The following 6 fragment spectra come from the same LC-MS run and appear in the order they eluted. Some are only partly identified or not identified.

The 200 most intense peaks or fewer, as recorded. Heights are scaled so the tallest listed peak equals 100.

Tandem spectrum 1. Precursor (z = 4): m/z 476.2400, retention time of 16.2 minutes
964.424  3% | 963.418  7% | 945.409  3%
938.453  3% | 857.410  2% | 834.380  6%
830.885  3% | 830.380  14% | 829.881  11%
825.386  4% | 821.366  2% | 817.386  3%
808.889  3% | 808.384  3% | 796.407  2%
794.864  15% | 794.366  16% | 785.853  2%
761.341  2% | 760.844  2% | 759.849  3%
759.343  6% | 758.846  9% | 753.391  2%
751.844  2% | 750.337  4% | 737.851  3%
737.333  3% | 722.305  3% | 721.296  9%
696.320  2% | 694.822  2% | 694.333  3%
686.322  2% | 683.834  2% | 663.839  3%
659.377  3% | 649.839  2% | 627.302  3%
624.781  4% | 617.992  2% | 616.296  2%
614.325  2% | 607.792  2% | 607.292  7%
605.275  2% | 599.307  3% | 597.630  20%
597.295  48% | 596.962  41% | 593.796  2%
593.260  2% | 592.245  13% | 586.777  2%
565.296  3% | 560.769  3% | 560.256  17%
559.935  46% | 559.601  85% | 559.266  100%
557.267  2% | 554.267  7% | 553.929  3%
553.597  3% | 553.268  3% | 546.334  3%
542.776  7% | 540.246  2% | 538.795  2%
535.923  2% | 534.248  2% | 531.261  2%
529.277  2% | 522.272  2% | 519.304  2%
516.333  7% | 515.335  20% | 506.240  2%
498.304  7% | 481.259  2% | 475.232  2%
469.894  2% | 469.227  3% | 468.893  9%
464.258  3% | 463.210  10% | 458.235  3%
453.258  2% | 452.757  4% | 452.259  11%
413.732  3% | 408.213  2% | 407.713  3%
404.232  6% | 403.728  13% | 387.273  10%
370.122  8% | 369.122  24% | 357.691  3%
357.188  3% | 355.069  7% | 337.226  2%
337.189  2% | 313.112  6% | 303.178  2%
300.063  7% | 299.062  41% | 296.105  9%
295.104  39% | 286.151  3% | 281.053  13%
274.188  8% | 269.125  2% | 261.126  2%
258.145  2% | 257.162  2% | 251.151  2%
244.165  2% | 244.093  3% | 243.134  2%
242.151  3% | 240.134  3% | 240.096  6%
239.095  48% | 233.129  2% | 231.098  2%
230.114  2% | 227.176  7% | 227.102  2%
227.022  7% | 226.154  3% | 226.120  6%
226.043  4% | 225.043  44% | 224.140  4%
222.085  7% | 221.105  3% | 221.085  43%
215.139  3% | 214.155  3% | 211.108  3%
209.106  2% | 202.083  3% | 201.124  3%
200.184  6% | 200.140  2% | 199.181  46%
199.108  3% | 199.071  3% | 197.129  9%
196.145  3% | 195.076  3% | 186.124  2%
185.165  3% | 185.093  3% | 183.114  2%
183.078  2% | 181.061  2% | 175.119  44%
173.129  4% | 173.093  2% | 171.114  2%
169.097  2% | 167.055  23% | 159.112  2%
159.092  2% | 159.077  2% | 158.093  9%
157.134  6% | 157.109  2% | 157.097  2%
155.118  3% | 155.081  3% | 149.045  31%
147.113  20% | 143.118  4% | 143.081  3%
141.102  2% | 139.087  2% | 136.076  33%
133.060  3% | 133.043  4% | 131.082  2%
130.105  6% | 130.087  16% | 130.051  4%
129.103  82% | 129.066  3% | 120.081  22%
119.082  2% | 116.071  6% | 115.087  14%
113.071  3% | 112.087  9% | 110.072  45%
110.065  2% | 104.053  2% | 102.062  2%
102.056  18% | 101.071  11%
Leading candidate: LIAAERERELEEC[Carbamidomethyl]QR
Assignment confidence: highly likely
Labelled peaks:
101.071,immonium Q
102.056,immonium E
112.087,immonium R-NH3
133.043,immonium C(cam)
157.109,y1-H2O
158.093,y1-NH3
175.119,y1
199.181,a2
200.184,a2 13C
227.176,b2
286.151,y2-NH3
303.178,y2
357.188,int AER
463.210,y3
468.893,y10^3+
469.227,y10^3+ 13C
559.266,y13^3+
559.601,y13^3+ 13C
559.935,y13^3+ 13C2
592.245,y4
596.962,y14^3+
597.295,y14^3+ 13C
597.630,y14^3+ 13C2
624.781,y9^2+
694.333,y10-NH3^2+
721.296,y5
722.305,y5 13C
758.846,y11-NH3^2+
759.343,y11-NH3^2+ 13C
759.849,y11-NH3^2+ 13C2
794.366,y12-NH3^2+
794.864,y12-NH3^2+ 13C
829.881,y13-NH3^2+
830.380,y13-NH3^2+ 13C
830.885,y13-NH3^2+ 13C2
834.380,y6
945.409,y7-H2O
963.418,y7
964.424,y7 13C

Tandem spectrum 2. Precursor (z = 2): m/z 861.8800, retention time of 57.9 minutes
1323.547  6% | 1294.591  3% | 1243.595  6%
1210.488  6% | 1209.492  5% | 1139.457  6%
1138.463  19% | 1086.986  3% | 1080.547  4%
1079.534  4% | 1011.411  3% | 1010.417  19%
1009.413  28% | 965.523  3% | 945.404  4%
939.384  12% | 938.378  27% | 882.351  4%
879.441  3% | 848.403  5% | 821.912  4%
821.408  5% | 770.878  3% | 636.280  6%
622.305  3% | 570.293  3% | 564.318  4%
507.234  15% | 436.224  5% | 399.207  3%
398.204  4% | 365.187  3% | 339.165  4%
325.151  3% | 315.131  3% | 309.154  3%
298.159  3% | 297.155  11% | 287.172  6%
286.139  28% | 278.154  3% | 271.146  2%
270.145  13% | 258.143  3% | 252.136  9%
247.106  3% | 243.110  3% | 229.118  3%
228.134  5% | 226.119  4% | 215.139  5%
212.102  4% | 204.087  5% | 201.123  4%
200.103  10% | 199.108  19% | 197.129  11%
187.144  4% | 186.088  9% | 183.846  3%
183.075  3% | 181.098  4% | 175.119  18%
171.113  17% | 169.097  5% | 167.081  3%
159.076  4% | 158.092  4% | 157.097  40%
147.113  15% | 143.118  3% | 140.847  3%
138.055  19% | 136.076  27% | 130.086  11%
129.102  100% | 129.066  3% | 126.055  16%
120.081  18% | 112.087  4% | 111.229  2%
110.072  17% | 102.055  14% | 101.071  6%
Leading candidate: GVEINAEAGNMEATC[Carbamidomethyl]R as its M+1 isotope
Assignment confidence: highly likely
Labelled peaks:
101.071,int AG-CO
102.055,immonium E
112.087,immonium R-NH3
129.066,int AG
129.102,a2
157.097,b2
158.092,y1-NH3
175.119,y1
186.088,int NA
201.123,int VE-CO
228.134,int IN
229.118,int VE
243.110,int AGN
258.143,a3
286.139,b3
315.131,int NAE
507.234,y4
636.280,y5
938.378,y8
939.384,y8 13C
1009.413,y9
1010.417,y9 13C
1011.411,y9 13C2
1138.463,y10
1139.457,y10 13C
1209.492,y11
1210.488,y11 13C
1323.547,y12

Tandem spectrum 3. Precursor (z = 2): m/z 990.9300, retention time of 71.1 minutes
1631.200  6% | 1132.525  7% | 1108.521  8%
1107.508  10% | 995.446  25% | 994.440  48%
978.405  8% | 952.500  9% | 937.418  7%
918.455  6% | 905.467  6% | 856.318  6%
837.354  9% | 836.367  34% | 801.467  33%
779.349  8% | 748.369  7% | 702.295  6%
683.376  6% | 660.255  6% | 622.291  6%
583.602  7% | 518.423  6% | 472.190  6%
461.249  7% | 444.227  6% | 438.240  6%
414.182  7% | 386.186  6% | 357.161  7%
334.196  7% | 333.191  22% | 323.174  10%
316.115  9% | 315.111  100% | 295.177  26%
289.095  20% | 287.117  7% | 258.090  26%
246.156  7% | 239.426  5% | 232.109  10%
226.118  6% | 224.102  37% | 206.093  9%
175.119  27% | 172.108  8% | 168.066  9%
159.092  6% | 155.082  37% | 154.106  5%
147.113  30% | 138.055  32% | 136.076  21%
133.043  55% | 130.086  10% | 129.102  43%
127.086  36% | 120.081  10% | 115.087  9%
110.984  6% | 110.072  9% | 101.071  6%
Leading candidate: GPC[Carbamidomethyl]VSENEIGTGGTC[Carbamidomethyl]QWK as its M+1 isotope
Assignment confidence: about even
Runners-up: GPC[Carbamidomethyl]VSEN[Deamidated]EIGTGGTC[Carbamidomethyl]QWK [about even]
Labelled peaks, assuming the first:
101.071,immonium Q
127.086,a2
129.102,y1-H2O
130.086,y1-NH3
133.043,immonium C(cam)
147.113,y1
155.082,b2
159.092,immonium W
258.090,int PC[Carbamidomethyl]
287.117,a3
289.095,int C[Carbamidomethyl]Q
315.111,b3
316.115,b3 13C
333.191,y2
334.196,y2 13C
386.186,a4
414.182,b4
444.227,y3-NH3
461.249,y3
779.349,y6
836.367,y7
856.318,b8-NH3
937.418,y8
994.440,y9
995.446,y9 13C

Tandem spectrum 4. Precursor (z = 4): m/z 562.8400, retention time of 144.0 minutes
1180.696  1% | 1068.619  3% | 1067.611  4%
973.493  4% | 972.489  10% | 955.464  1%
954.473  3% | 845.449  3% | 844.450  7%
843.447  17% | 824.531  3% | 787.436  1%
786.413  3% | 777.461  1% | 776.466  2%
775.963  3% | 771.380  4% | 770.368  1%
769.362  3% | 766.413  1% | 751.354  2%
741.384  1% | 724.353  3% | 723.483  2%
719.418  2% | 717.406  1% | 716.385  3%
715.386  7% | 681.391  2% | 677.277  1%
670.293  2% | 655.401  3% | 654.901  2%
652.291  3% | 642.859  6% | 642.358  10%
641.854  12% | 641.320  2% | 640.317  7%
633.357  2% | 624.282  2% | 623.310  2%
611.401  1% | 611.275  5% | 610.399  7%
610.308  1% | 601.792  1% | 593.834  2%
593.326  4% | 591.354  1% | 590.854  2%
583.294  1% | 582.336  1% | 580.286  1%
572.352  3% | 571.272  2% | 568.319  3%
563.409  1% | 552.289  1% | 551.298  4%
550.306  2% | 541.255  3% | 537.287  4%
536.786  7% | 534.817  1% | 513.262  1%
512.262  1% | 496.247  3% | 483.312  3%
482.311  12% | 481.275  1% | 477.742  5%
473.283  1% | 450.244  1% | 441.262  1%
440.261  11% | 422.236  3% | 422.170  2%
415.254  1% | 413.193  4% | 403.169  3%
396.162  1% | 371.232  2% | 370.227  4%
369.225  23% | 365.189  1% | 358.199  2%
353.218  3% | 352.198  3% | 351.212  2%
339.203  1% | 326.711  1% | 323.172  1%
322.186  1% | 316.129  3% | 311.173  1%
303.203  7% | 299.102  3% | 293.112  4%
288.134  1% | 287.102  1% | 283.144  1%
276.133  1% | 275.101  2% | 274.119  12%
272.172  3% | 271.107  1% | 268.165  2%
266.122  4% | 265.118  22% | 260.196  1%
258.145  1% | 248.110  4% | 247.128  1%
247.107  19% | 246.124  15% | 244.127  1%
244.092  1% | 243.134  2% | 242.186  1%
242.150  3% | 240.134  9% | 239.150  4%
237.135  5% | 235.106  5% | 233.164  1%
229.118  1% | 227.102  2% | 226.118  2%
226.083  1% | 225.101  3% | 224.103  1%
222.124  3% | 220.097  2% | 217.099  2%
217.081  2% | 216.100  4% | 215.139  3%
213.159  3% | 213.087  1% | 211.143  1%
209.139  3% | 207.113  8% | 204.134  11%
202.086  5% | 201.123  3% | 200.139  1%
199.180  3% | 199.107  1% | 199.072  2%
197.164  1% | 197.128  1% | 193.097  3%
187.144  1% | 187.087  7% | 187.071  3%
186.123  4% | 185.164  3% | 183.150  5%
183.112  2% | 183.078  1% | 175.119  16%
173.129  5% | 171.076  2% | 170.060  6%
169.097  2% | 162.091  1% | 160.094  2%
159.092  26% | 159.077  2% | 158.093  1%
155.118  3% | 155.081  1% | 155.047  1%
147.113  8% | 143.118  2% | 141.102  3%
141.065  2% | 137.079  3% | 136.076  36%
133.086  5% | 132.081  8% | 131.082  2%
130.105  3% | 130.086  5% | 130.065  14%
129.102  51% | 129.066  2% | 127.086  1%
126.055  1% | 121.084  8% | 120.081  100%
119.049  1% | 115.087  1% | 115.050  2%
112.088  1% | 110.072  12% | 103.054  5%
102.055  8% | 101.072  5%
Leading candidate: QKLQTVLEKINETLKLPPR
Assignment confidence: almost certain
Labelled peaks:
101.072,a1
102.055,immonium E
112.088,immonium R-NH3
120.081,b2-H2O^2+
158.093,y1-NH3
175.119,y1
239.150,b2-H2O
240.134,b2-NH3
272.172,y2
351.212,y3-H2O
352.198,y3-NH3
353.218,b3-NH3
369.225,y3
370.227,y3 13C
371.232,y3 13C2
481.275,b4-NH3
482.311,y4
483.312,y4 13C
534.817,b9^2+
582.336,y10-NH3^2+
590.854,y10^2+
591.354,y10^2+ 13C
610.399,y5
611.401,y5 13C
654.901,y11^2+
655.401,y11^2+ 13C
681.391,b6-NH3
719.418,y12^2+
723.483,y6
775.963,y13^2+
776.466,y13^2+ 13C
824.531,y7
1067.611,y9
1068.619,y9 13C
1180.696,y10

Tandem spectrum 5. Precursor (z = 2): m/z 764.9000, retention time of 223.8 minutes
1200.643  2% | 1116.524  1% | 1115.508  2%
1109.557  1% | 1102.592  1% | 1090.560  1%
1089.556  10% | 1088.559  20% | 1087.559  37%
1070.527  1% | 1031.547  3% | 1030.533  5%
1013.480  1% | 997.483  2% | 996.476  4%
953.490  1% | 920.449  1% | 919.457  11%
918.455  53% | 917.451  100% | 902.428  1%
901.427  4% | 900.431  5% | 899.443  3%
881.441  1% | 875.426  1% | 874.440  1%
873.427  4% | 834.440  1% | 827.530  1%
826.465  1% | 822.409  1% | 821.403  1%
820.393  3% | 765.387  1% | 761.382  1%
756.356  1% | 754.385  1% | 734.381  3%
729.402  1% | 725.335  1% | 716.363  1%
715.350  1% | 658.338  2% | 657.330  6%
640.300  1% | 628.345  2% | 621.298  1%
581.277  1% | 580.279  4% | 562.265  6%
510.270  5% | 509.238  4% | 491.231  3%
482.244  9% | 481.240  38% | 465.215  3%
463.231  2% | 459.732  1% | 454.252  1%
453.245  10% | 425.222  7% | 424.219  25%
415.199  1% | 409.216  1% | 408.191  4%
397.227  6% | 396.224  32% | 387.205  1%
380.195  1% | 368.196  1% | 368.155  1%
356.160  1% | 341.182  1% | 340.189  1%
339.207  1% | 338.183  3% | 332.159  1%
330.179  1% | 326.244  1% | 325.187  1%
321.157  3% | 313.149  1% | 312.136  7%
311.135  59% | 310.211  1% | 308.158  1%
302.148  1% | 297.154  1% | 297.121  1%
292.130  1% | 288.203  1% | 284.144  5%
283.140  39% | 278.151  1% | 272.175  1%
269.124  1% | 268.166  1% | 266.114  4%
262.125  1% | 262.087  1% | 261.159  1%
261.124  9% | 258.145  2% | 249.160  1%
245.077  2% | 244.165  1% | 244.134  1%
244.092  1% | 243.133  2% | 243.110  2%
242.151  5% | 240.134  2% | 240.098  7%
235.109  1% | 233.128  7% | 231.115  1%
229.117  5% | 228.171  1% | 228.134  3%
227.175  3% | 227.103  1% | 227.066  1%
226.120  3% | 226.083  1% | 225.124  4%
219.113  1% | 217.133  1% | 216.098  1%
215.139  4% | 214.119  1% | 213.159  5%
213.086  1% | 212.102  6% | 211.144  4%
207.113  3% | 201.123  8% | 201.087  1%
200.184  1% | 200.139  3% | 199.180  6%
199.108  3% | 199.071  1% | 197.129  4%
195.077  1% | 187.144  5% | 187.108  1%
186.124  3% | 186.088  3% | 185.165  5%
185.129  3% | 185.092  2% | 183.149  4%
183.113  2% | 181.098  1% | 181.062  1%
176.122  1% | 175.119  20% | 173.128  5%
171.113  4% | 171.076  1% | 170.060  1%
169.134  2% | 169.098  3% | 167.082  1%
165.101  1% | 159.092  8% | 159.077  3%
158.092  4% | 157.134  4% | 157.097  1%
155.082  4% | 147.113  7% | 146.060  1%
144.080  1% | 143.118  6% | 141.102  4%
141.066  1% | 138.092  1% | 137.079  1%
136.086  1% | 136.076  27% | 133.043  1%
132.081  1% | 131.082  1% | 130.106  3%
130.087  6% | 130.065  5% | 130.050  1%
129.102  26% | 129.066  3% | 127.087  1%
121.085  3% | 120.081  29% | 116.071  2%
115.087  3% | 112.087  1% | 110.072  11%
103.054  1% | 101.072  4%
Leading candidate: QGAAIGIPYFTAYR as its M+1 isotope
Assignment confidence: more likely than not
Runners-up: Q[Deamidated]GAAIGIPYFTAYR [less likely]
Labelled peaks, assuming the first:
101.072,a1
112.087,immonium R-NH3
120.081,immonium F
121.085,immonium F 13C
129.066,int GA
136.076,immonium Y
137.079,immonium Y 13C
143.118,int IG-CO
157.134,int AI-CO
158.092,a2
171.113,int IG
175.119,y1
176.122,y1 13C
183.149,int IP-CO
185.129,int AI
186.088,b2
207.113,int AY-CO
211.144,int IP
233.128,int PY-CO
235.109,int AY
240.098,b3-NH3
242.151,int AIG
261.124,int PY
262.125,int PY 13C
268.166,int GIP
311.135,b4-NH3
312.136,b4-NH3 13C
321.157,y2-NH3
338.183,y2
408.191,int PYF
409.216,y3
424.219,b5-NH3
425.222,b5-NH3 13C
481.240,b6-NH3
482.244,b6-NH3 13C
509.238,int PYFT
510.270,y4
580.279,int PYFTA
581.277,int PYFTA 13C
640.300,y5-NH3
657.330,y5
658.338,y5 13C
820.393,y6
821.403,y6 13C
822.409,y6 13C2
899.443,y7-H2O
900.431,y7-NH3
901.427,y7-NH3 13C
902.428,y7-NH3 13C2
917.451,y7
918.455,y7 13C
919.457,y7 13C2
1030.533,y8
1070.527,y9-NH3
1087.559,y9
1088.559,y9 13C
1089.556,y9 13C2
1090.560,y9 13C3
1200.643,y10

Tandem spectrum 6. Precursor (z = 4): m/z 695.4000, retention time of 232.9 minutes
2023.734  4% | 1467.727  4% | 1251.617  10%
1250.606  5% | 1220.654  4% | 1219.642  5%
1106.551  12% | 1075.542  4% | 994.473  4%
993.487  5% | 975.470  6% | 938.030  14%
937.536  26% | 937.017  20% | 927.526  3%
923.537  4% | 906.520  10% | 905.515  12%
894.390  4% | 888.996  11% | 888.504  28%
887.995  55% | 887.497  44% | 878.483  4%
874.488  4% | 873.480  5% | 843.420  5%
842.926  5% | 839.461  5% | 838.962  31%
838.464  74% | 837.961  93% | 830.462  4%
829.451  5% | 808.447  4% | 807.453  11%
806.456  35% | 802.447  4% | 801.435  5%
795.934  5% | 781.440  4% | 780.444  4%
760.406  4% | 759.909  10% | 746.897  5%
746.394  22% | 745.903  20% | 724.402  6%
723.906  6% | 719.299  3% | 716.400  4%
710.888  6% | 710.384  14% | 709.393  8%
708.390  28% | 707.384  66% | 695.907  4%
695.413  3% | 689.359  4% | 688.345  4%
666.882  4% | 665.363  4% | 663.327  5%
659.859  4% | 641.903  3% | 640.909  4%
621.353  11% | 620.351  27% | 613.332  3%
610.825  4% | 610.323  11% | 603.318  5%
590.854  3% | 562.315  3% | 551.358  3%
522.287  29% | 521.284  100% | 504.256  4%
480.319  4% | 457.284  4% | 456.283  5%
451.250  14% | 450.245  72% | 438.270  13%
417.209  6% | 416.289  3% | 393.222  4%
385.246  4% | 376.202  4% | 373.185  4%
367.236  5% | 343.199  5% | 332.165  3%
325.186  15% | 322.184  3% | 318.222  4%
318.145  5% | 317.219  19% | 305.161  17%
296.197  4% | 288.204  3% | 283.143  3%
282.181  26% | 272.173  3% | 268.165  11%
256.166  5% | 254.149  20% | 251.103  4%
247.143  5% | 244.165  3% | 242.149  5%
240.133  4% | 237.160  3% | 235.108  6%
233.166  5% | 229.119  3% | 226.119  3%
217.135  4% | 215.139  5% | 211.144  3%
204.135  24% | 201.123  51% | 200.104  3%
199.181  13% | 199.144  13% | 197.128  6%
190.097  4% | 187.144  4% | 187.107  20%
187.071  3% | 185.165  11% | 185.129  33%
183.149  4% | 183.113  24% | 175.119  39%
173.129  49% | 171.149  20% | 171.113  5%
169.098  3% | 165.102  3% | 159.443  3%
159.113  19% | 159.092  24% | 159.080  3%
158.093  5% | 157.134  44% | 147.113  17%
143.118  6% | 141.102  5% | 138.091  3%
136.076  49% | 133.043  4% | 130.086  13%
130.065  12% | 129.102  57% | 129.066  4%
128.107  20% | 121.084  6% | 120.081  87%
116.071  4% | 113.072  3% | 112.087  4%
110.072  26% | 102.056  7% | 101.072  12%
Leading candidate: ALASILLQDHIRDLDVVVVSVAGAFR as its M+1 isotope
Assignment confidence: highly likely
Labelled peaks:
101.072,immonium Q
110.072,immonium H
112.087,immonium R-NH3
120.081,immonium F
121.084,immonium F 13C
129.066,int AG
143.118,int VA-CO
157.134,a2
158.093,y1-NH3
159.113,int VS-CO
169.098,int VS-H2O
171.113,int VA
171.149,int VV-CO
173.129,int SI-CO
175.119,y1
183.113,int SI-H2O
185.129,b2
187.107,int VS
199.144,int VV
200.104,int AGA
201.123,int SI
229.119,int DL
242.149,int LQ
256.166,b3
305.161,y2-NH3
322.184,y2
325.186,b4-H2O
343.199,b4
376.202,y3-NH3
385.246,int LASI
393.222,y3
438.270,b5-H2O
450.245,y4
451.250,y4 13C
456.283,b5
504.256,y5-NH3
521.284,y5
522.287,y5 13C
551.358,b6-H2O
603.318,y6-NH3
620.351,y6
621.353,y6 13C
707.384,y7
708.390,y7 13C
709.393,y7 13C2
723.906,b13^2+
724.402,b13^2+ 13C
780.444,b14^2+
806.456,y8
807.453,y8 13C
829.451,b15-NH3^2+
837.961,b15^2+
838.464,b15^2+ 13C
838.962,b15^2+ 13C2
839.461,b15^2+ 13C3
878.483,b16-H2O^2+
887.497,b16^2+
887.995,b16^2+ 13C
888.504,b16^2+ 13C2
905.515,y9
906.520,y9 13C

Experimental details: Species of origin: Homo sapiens. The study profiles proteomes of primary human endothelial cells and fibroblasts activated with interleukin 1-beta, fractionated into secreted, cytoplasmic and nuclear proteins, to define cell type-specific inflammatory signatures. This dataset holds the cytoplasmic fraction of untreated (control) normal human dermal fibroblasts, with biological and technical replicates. Recorded for this sample: material: primary fibroblasts; treatment: untreated control; extract: cytoplasmic fraction; method: LC-MS/MS data-dependent, Q Exactive, label-free. Proteolysis was carried out with trypsin. Tandem mass spectra were obtained by HCD.